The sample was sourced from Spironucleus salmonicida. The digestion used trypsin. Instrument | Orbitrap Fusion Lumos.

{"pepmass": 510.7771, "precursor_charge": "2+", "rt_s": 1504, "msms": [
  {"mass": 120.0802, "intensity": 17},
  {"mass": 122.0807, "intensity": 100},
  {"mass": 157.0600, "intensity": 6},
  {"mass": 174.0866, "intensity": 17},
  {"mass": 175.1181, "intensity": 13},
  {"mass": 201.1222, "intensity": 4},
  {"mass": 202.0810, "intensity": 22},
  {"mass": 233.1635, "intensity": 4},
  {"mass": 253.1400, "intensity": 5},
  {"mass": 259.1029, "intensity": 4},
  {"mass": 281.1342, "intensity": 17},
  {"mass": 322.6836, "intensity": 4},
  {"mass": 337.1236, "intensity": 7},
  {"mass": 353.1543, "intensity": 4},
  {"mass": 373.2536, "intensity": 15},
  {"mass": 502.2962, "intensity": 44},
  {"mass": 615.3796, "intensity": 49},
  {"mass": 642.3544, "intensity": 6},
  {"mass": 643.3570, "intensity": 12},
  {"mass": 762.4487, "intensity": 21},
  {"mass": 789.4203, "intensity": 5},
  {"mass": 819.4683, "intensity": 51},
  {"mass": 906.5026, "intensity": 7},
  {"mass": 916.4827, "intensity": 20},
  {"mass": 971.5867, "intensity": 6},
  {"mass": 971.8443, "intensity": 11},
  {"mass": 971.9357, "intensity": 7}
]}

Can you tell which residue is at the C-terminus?
Arginine (R)

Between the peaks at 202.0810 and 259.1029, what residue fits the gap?
Spacing 57.0219 -> glycine (G), residue mass 57.0215.

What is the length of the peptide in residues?
9 residues long.

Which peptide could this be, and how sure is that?
1. NSGFIEVVR - 99%

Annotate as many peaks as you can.
y7 819.4683 | y5 615.3796 | y4 502.2962 | b2 202.0810 | y6 762.4487 | imm(F) 120.0802 | a2 174.0866 | y3 373.2536 | y1 175.1181 | y8 906.5026 | b3 259.1029

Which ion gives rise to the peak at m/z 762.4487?
mz=762.4487; ion=y6; description=the last 6 residues (FIEVVR), charge 1+

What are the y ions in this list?
y1, y3, y4, y5, y6, y7 and y8.

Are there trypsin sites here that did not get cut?
No missed cleavages.